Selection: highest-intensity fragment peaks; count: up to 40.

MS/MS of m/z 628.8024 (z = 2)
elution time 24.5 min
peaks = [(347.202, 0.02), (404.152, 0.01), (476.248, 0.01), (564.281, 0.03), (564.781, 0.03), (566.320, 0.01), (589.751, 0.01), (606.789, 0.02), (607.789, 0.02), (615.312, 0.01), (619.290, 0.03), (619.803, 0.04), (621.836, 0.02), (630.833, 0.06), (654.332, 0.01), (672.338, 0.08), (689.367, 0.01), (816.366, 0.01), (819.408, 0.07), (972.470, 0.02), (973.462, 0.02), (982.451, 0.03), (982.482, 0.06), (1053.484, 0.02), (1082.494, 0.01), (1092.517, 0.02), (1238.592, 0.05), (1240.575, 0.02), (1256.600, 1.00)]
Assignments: 347.202 y3, 476.248 y4, 689.367 y6, 564.281 y9++, 1082.494 b9, 615.312 y5-NH3, 672.338 y6-NH3, 819.408 y7-NH3, 982.482 y8-NH3, 404.152 b3-NH3, 619.803 parent-H2O++, 1256.600 parent, 564.781 y9++ M+1
Shortlist:
* EQYFGRETAR - 99%
Elemental formula: C54H81N17O18
Monoisotopic mass: 1255.5945 Da
Matched intensity: 79%
Bonds covered: 5 of 9
Protein's organism: Escherichia coli
Observed mass: 1255.590 Da
Stretches of unproven order: Q2-F4, G5-R6, T8-A9

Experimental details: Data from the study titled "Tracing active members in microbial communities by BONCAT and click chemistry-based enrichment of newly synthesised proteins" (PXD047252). Species in the dataset: Saccharomyces cerevisiae and Escherichia coli str. K-12 substr. W3110. The study develops a workflow to enrich newly synthesised proteins labelled by BONCAT (azidohomoalanine) using click chemistry and streptavidin affinity capture for metaproteomics. It was tested on a mixture of AHA-labelled E. coli shifted from glucose to lactose and unlabelled yeast. It was then applied to a laboratory biogas reactor community shifted from glucose to ethanol. Sample conditions: extract: newly synthesised protein eluate (amino acid-blocked streptavidin beads). The digest was prepared with trypsin. The data come from Bruker Daltonics timsTOF series.